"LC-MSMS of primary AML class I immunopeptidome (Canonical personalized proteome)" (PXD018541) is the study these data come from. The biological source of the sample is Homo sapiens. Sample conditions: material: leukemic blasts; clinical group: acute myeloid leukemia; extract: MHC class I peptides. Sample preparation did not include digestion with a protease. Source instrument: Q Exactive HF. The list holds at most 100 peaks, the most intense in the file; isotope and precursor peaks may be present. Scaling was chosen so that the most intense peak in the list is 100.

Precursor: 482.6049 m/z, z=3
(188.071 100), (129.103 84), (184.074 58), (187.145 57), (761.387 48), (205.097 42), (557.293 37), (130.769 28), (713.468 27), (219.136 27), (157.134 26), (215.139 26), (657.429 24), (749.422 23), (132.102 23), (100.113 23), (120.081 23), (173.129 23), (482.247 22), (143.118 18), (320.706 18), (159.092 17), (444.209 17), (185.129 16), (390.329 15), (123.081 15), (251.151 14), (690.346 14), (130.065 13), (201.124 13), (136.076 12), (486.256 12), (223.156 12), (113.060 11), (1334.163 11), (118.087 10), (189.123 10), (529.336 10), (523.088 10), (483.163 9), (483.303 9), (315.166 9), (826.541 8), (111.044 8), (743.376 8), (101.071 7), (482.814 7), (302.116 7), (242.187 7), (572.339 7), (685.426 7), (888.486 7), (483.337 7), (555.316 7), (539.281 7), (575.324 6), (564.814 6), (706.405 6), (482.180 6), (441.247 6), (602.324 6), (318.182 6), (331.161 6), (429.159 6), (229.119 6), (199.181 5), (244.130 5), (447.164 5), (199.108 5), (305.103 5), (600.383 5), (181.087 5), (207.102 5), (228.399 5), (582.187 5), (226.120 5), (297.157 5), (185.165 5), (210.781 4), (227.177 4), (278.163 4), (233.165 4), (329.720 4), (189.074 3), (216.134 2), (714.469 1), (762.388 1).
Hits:
* KSKDLLADKELW | 99%
Modifications: none | Precursor mass error: +0.2 ppm | Share of listed intensity explained: 17% | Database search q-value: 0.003 | Precursor neutral mass: 1444.793 Da | Order not fixed by the main ion series: K1-S2, K3-L5, K9-E10
Labelled peaks: imm. W = 159.092, b2-NH3 = 199.108, y1 = 205.097, b2 = 216.134, b5-NH3²⁺ = 278.163, y2 = 318.182, b4-H2O = 441.247, b5-NH3 = 555.316, b10²⁺ = 564.814, b5 = 572.339, y4 = 575.324, a6 = 657.429, b6 = 685.426, y5 = 690.346, y6-H2O = 743.376, y6 = 761.387, y6 isotope = 762.388